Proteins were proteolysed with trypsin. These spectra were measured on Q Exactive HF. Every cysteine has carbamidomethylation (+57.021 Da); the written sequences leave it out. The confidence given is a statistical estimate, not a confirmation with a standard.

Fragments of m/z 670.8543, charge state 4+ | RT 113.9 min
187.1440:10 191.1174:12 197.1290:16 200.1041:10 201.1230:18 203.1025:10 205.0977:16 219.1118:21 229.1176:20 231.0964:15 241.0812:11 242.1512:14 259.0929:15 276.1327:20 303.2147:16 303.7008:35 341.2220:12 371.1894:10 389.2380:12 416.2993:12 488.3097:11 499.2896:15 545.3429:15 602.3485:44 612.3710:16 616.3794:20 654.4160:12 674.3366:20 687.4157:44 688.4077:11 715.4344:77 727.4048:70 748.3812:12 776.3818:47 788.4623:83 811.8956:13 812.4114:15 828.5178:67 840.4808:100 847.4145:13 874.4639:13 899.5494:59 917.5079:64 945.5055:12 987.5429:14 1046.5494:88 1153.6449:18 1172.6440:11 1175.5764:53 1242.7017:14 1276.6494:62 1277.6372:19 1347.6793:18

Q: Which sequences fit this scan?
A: ADKAILDLFAAGFATEEETAAEIKR (99%)

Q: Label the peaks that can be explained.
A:
y2: 303.2147
y3: 416.2993
y4: 545.3429
y5: 616.3794
y6: 687.4157
y7: 788.4623
y8: 917.5079
y9: 1046.5494
y10: 1175.5764
y11: 1276.6494
y12: 1347.6793
y12++: 674.3366
y14++: 776.3818
y15++: 811.8956
y16++: 847.4145
b5: 499.2896
b6: 612.3710
b7: 727.4048
b8: 840.4808
b9: 987.5429
int(FA-CO): 191.1174
int(AAG): 200.1041
int(LD-CO): 201.1230
int(TE-CO): 203.1025
int(GF): 205.0977
int(FA): 219.1118
int(LD): 229.1176
int(TE): 231.0964
int(EE-H2O): 241.0812
int(EE): 259.0929
int(AGF): 276.1327